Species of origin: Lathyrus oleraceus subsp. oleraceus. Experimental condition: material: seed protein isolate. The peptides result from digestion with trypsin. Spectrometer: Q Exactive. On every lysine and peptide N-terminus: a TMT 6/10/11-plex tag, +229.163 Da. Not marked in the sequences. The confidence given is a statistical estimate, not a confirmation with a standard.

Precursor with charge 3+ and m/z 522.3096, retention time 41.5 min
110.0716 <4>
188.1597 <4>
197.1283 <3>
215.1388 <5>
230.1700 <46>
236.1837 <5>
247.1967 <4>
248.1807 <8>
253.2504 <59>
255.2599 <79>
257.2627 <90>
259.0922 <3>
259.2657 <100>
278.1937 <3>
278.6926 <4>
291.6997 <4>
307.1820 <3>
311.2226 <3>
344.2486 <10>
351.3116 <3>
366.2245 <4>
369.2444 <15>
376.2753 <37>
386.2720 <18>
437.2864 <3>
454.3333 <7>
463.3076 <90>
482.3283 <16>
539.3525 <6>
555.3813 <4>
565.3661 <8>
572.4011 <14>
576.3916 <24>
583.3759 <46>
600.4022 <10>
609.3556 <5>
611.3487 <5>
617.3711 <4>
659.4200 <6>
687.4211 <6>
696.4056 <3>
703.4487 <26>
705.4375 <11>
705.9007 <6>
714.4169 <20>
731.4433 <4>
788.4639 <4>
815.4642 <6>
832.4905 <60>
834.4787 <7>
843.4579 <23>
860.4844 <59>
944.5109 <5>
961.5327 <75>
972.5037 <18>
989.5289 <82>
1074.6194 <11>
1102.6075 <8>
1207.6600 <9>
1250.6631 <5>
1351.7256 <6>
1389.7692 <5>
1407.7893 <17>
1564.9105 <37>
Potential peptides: {"RLTMEEISK": 0.99}
Cleavages seen: 7 of 8; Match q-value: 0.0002; Measured neutral mass: 1563.907 Da; Order not fixed by the main ion series: L2-T3
Labelled peaks:
mz,ion
230.1700,whole tag
291.6997,b3-18^2
366.2245,b4^2
376.2753,y1
386.2720,b1
463.3076,y2
482.3283,b2-17
576.3916,y3
583.3759,b3-17
600.4022,b3
687.4211,y4-18
703.4487,a4
705.4375,y4
714.4169,b4-17
731.4433,b4
832.4905,a5
834.4787,y5
843.4579,b5-17
860.4844,b5
961.5327,a6
972.5037,b6-17
989.5289,b6
1074.6194,a7
1102.6075,b7
1564.9105,precursor